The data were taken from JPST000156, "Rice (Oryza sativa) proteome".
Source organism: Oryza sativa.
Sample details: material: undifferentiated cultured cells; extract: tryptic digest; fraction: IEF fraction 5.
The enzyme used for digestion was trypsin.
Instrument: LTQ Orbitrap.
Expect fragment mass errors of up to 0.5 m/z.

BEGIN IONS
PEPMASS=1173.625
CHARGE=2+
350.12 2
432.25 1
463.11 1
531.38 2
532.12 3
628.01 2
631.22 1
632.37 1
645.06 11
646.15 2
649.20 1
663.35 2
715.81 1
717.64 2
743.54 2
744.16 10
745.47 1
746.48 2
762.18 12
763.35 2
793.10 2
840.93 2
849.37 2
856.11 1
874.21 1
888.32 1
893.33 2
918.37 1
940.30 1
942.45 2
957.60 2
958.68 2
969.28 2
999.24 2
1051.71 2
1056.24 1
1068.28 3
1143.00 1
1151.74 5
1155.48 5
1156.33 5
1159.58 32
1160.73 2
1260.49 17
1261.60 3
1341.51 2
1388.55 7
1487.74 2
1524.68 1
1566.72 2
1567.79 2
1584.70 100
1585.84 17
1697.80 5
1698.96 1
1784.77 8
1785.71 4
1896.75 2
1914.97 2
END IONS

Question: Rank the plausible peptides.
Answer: YWIVSLPVQTPGSTANSLWAR (very high, 99%)

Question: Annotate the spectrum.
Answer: [(1584.70, "y15"), (1159.58, "y11"), (1260.49, "y12"), (1585.84, "y15 isotope"), (762.18, "b6"), (744.16, "b6-H2O or y14++"), (1784.77, "y17"), (1388.55, "y13"), (1785.71, "y17 isotope"), (532.12, "y10++"), (1068.28, "b9-H2O"), (1261.60, "y12 isotope"), (1566.72, "y15-H2O"), (793.10, "y15++"), (746.48, "y6"), (1487.74, "y14"), (1160.73, "y11 isotope"), (763.35, "b6 isotope")]

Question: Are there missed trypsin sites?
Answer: Count: 0.

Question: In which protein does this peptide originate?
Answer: V-type proton ATPase subunit C (Q84PC1), residues 33 to 53; the same sequence is also encoded elsewhere (other genes: 1).

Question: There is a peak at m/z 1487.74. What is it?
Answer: That's y14 at m/z 1487.74, in other words the last 14 residues (VQTPGSTANSLWAR), charge 1+.